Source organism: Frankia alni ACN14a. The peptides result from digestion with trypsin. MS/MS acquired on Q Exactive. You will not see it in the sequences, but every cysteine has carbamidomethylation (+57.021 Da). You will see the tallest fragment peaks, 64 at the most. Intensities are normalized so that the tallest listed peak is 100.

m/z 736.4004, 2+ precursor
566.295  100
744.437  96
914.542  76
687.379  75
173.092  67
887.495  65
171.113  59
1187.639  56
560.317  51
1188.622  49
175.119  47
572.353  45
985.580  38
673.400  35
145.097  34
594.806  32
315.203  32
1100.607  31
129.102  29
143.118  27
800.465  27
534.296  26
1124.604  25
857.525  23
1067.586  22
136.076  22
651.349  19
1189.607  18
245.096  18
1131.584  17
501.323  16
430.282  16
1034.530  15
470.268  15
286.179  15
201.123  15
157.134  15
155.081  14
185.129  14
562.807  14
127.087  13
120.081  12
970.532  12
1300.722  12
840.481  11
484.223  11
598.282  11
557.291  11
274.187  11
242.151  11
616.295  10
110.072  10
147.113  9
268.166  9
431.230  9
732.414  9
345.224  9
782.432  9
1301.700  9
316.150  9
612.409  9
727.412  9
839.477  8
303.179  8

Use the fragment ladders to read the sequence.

The neutral mass is 1470.786 Da for the 2+ precursor at m/z 736.4004.

y ions in order from the C-terminus, measured from water plus a proton (19.018):
y1 175.119: +156.101 = R
y2 274.187: +99.068 = V
y ion 430.282: +156.095 = a gap that fits R, or G + V (order open)
y ion 572.353: +142.071 = possibly A + A
y ion 687.379: +115.026 = D
y ion 800.465: +113.086 = L/I
y ion 887.495: +87.030 = S
y ion 1034.530: +147.035 = M(+15.99)
y ion 1131.584: +97.054 = P
y ion 1301.700: +170.116 = a gap that fits A + V, or G + L/I (order open)
From the last y ion to the intact peptide (MH+): 170.09 = a gap that fits A + V, or G + L/I (order open)

That gives {170.09}{170.116}PM(ox)SLD{142.071}{156.095}VR; these steps do not settle the rest. Leu and Ile weigh the same, so both are written L.

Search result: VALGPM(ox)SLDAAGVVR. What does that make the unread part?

170.09: VA, 170.106 by calculation
170.116: LG, 170.106 by calculation
142.071: AA, 142.074 by calculation
156.095: GV, 156.090 by calculation
Whole peptide: calculated 1470.786 Da, measured 1470.786.

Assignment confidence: confident
Fragment assignments: 175.119 (y1) | 274.187 (y2) | 430.282 (y4) | 572.353 (y6) | 687.379 (y7) | 800.465 (y8) | 887.495 (y9) | 1034.530 (y10) | 1131.584 (y11) | 566.295 (y11++) | 594.806 (y12++) | 1301.700 (y13) | 651.349 (y13++) | 171.113 (b2) | 970.532 (y10-CH4SO) | 1067.586 (y11-CH4SO) | 534.296 (y11-CH4SO++) | 557.291 (y11-H2O++) | 1124.604 (y12-CH4SO) | 562.807 (y12-CH4SO++) | 143.118 (a2) | 242.151 (ALG internal) | 268.166 (LGP internal) | 316.150 (SLD internal)